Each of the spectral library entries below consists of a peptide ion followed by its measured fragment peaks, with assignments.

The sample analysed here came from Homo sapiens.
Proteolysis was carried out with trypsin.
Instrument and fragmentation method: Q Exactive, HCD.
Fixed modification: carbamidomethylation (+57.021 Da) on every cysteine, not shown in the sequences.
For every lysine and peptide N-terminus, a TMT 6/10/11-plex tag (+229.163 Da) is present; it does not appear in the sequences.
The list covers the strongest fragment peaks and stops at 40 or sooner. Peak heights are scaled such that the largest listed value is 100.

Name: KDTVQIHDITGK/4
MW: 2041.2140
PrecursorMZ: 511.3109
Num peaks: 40
181.109 2
201.124 5 TV internal
230.170 15 whole tag
248.180 3
253.093 13 HD internal
315.738 2
351.231 2
351.731 19 b2^2+
351.753 1
366.178 5 IHD internal
376.275 9 y1
402.255 18 b3^2+
412.932 1
418.264 7
427.596 2 b7^3+
427.929 3 b7^3+ isotope
433.297 26 y2
437.792 14
441.944 3
451.296 1
451.789 26 b4^2+
460.302 8
465.603 2
465.938 26 b8^3+
501.821 22
515.318 8
515.818 100 b5^2+
534.345 40 y3
558.362 10
571.858 4
572.361 37 b6^2+
619.841 1
647.429 18 y4
698.404 6 b8^2+
702.453 1 b2
762.456 16 y5
873.501 4
899.514 2 y6
902.572 4 b4
1030.625 5 b5
Estimated confidence: firm

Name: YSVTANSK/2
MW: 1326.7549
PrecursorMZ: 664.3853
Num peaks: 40
120.081 4
173.149 5
175.119 11
186.153 3
188.159 9
229.167 3
230.170 100 whole tag
230.182 4
240.099 3
248.180 14
365.238 10 a1
376.276 25 y1
393.233 23 b1
447.314 3
452.271 5 a2
455.713 3
463.307 12 y2
480.264 25 b2
551.338 4 a3
577.351 11 y3
579.334 14 b3
631.843 10
634.319 3
648.388 16 y4
655.376 3 p-18^2+
680.381 12 b4
681.548 3
704.412 4
749.436 21 y5
751.420 8 b5
810.343 3
848.503 8 y6
865.463 10 b6
935.534 17 y7
952.502 3 b7
1097.752 3
1098.600 10
1169.634 13
1170.642 40
1173.650 15
Estimated confidence: firm

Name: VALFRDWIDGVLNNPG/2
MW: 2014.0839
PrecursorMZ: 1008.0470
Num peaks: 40
159.092 12 Imm-W
173.092 91 y2
228.134 8 LN internal
229.093 10 NN internal
230.170 54 whole tag
253.082 57
270.108 14 y3-17
287.135 11 y3
301.244 27 a1
329.239 29 b1
400.276 28 b2
466.282 37
513.360 24 b3
559.321 10
601.866 11
624.377 14
660.429 11 b4
673.377 100 b9^2+
701.888 55 b10^2+
737.424 40
751.422 41 b11^2+
793.965 9
799.503 10 b5-17
807.964 28 b12^2+
864.986 33 b13^2+
913.492 10 b14-17^2+
914.530 36 b6-17
922.007 11 b14^2+
931.558 23 b6
1017.515 10
1100.607 15 b7-17
1187.621 19
1202.725 10
1328.719 10 b9-17
1345.746 63 b9
1402.768 17 b10
1473.844 30 a11
1501.832 12 b11
1586.928 18
1728.974 12 b13
Estimated confidence: firm